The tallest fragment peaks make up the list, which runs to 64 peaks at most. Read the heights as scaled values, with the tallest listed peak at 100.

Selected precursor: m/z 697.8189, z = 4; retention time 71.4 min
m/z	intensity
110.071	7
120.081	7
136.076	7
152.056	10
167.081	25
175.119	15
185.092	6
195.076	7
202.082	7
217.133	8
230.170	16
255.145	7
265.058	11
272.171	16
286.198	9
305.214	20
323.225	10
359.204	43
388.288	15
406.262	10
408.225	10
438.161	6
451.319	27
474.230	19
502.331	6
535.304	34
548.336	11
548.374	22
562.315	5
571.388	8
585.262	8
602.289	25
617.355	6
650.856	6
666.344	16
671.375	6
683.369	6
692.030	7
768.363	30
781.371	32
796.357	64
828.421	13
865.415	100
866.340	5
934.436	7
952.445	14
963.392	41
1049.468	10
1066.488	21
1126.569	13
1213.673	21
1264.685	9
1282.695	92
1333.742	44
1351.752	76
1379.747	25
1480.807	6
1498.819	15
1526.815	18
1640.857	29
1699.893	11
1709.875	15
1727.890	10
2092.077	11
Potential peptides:
  (+304.21)-TEMDK(+304.21)S(+79.97)PFNSPS(+79.97)PQDSPR - very high, 98%
Elemental formula: C100[13C]14H182N26[15N]4O44P2S; Theoretical neutral mass: 2787.2473 Da; Precursor error: -0.3 ppm; Share of listed intensity explained: 59%; Bonds covered: 12 of 17; Protein's organism: Mus musculus; Precursor neutral mass: 2787.246 Da; Stretches of unproven order: S6-S10, S12-P13
Assignments: y1+ 175.119 | y2+ 272.171 | y3+ 359.204 | y4+ 474.230 | y5+ 602.289 | y7+ 866.340 | y8+ 963.392 | b1+ 406.262 | b2+ 535.304 | b3+ 666.344 | b4+ 781.371 | b5+ 1213.673 | y2-NH3+ 255.145 | y5-NH3+ 585.262 | y7-H3PO4+ 768.363 | y8-H3PO4+ 865.415 | y9-H3PO4+ 952.445 | y10-H3PO4+ 1066.488 | b6-H3PO4+ 1282.695 | b7-H3PO4+ 1379.747 | b8-H3PO4+ 1526.815 | b9-H3PO4+ 1640.857 | b10-H3PO4+ 1727.890 | internal-SP-H2O 167.081 | internal-SP 185.092 | internal-NS 202.082 | internal-S(+79.97)P 265.058 | internal-DK(+304.21) 548.336 | F immonium 120.081 | tag ion 305.214

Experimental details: The specimen is from Mus musculus. The sample: material: chondrocytes; extract: phosphopeptide enriched (Fe-NTA); fraction: 03. Proteins were subjected to digestion with trypsin. The measurements were made on Orbitrap Fusion Lumos.